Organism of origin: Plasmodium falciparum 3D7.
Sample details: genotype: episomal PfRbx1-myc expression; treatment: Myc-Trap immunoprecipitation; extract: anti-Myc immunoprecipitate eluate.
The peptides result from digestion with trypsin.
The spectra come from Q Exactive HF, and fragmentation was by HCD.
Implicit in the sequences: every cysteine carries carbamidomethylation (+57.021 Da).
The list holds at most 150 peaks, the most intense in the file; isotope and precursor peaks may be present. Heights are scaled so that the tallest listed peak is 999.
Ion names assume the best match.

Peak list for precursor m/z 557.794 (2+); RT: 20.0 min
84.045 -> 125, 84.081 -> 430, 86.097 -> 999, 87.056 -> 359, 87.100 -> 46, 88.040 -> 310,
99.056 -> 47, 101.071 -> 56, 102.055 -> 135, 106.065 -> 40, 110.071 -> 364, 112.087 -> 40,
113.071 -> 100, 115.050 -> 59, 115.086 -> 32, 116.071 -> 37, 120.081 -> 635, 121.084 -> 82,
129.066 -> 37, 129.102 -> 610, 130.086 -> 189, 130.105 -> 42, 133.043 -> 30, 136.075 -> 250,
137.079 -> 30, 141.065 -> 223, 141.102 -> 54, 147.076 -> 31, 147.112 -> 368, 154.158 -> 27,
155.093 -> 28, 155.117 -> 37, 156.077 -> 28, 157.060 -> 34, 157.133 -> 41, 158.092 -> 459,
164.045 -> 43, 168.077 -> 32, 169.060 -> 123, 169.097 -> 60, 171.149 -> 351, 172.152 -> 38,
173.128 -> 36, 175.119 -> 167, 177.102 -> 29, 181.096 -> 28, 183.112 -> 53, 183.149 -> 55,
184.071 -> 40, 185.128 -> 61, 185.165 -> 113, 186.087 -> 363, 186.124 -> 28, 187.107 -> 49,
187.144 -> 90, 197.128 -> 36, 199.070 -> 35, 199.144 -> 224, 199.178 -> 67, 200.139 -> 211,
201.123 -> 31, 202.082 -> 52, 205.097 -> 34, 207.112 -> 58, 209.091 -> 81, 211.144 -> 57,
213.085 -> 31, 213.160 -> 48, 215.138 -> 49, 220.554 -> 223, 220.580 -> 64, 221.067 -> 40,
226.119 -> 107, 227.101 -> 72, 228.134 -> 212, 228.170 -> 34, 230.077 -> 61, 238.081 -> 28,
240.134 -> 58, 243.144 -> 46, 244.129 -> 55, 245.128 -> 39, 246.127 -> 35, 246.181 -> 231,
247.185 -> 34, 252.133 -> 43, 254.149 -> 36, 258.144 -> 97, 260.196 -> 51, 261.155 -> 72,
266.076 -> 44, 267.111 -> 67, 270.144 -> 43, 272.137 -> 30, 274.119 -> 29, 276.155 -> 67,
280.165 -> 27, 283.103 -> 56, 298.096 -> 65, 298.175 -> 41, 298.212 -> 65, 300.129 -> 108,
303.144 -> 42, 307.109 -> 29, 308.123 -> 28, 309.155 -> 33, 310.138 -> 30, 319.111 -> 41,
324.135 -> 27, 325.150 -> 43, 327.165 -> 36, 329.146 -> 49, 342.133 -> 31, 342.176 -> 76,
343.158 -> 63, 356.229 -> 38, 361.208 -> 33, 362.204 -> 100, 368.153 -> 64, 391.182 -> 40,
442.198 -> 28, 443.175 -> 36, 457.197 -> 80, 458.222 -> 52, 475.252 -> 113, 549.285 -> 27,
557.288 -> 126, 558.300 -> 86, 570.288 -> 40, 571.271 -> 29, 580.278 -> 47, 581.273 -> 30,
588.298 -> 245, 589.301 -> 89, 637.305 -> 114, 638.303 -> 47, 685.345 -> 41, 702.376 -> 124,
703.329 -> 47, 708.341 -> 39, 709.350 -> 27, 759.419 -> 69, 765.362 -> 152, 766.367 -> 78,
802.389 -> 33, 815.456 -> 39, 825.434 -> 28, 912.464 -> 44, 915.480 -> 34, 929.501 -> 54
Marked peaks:
mz,ion
147.112,y1
246.181,y2
361.208,y3
475.252,y4
702.376,y6
815.456,y7
929.501,y8
186.087,b2
300.129,b3
129.102,y1-H2O
130.086,y1-NH3
228.170,y2-H2O
458.222,y4-NH3
685.345,y6-NH3
168.077,b2-H2O
169.060,b2-NH3
283.103,b3-NH3
87.056,a1
158.092,a2
272.137,a3
549.285,p-NH3²⁺
329.146,internal-NDV
342.176,internal-NIN
343.158,internal-IND
84.081,imm K-NH3
86.097,imm L/I
88.040,imm D
87.100,imm L/I iso1
130.105,y1-H2O iso1
247.185,y2 iso1
Proposed peptide: NANININDVK (0.99)
Chemical formula: C46H79N15O17
Intensity explained: 39%
Backbone bonds with an ion: 7 of 9
Protein match: Nodulation protein E (PF3D7_0626300, C6KT99)
Taxon: Plasmodium falciparum
Measured neutral mass: 1113.573 Da
Order not shown by the fragments: N1-A2, N5-I6